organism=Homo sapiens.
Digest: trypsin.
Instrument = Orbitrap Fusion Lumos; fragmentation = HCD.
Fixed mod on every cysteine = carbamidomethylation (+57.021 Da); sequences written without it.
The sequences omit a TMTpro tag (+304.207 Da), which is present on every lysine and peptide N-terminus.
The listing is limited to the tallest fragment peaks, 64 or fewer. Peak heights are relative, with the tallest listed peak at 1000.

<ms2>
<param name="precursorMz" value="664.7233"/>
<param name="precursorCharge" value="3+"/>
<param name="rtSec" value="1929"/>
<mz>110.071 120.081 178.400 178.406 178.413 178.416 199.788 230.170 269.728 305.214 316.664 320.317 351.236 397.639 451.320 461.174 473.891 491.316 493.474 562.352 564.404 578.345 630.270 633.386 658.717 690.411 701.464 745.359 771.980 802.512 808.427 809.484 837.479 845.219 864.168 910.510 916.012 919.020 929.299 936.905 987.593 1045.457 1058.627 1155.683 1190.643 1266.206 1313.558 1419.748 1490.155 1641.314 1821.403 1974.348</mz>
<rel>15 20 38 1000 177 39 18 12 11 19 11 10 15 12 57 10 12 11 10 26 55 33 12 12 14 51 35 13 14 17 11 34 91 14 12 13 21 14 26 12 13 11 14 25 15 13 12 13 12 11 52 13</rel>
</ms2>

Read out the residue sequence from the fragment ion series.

The precursor is at m/z 664.7233, its charge is 3+, and its neutral mass is 1991.148 Da.

Here is the y series, read from the C-terminus and starting from water plus a proton (19.018):
y1 451.320: +432.302 = K(+304.21)
y2 564.404: +113.084 = L/I
y3 701.464: +137.060 = H
y4 802.512: +101.048 = T
y6 987.593: +185.081 = a gap that fits A + N, or G + Q (order open)
y7 1058.627: +71.034 = A
y8 1155.683: +97.056 = P
Subtracting the last y ion from MH+: 836.47 = a stretch of undetermined residues

Reading from the N-terminal end, the b series starts at a proton (1.007):
b2 491.316: +490.309 = a gap that fits S + V, after taking off the terminal +304.21 (order open)
b3 562.352: +71.036 = A
b4 633.386: +71.034 = A
b5 690.411: +57.025 = G
b6 837.479: +147.068 = F
b? 1190.643: +353.164 = a stretch of undetermined residues

Putting the steps together: <gap 490.309>AAGFPA<gap 185.081>THLK. This is not a full sequence. Mass does not tell L from I, so L stands for either.

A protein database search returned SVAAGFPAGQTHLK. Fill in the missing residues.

490.309: [TMTpro]-SV, 490.308 by calculation
185.081: GQ, 185.080 by calculation
The peptide's calculated mass is 1991.145 Da.

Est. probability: 99%
Labelled peaks: 110.071: imm. H; 120.081: imm. F; 305.214: cleaved tag; 351.236: y3^2; 451.320: y1; 491.316: b2; 562.352: b3; 564.404: y2; 578.345: y8^2; 633.386: b4; 658.717: precursor-H2O^3; 690.411: b5; 701.464: y3; 802.512: y4; 809.484: a6; 837.479: b6; 987.593: y6; 1058.627: y7; 1155.683: y8; 1190.643: b10